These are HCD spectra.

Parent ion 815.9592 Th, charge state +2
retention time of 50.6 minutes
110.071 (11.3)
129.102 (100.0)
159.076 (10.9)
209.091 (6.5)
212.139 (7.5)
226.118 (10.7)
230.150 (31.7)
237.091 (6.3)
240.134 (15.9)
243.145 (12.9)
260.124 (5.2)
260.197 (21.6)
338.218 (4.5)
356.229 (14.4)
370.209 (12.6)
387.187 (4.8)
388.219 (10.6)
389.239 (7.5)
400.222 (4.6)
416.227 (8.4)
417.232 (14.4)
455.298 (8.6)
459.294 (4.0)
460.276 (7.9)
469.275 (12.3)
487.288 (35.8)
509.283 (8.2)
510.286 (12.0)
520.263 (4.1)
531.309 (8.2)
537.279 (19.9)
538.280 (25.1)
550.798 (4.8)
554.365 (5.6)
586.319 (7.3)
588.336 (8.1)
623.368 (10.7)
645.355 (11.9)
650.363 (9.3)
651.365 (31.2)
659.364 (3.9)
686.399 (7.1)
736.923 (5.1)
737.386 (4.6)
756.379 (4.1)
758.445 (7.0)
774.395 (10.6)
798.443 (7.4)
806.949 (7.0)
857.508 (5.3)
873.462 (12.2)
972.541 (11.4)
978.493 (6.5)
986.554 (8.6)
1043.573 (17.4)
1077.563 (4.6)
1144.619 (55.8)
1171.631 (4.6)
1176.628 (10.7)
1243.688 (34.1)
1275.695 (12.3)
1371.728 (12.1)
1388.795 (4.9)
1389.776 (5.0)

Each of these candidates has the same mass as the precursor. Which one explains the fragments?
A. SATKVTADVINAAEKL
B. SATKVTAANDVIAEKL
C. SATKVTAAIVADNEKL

Candidate A.

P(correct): 90%
Ion assignments: 260.197 (y2), 389.239 (y3), 460.276 (y4), 531.309 (y5), 645.355 (y6), 758.445 (y7), 857.508 (y8), 972.541 (y9), 1043.573 (y10), 1144.619 (y11), 1243.688 (y12), 686.399 (y13++), 736.923 (y14++), 159.076 (b2), 260.124 (b3), 388.219 (b4), 487.288 (b5), 588.336 (b6), 659.364 (b7), 774.395 (b8), 873.462 (b9), 986.554 (b10), 550.798 (b11++), 1171.631 (b12), 586.319 (b12++), 1371.728 (b14), 370.209 (b4-H2O), 469.275 (b5-H2O), 756.379 (b8-H2O), 459.294 (a5), 806.949 (precursor-H2O++), 212.139 (int TK-H2O), 230.150 (int TK), 387.187 (int VTAD), 400.222 (int AAEK)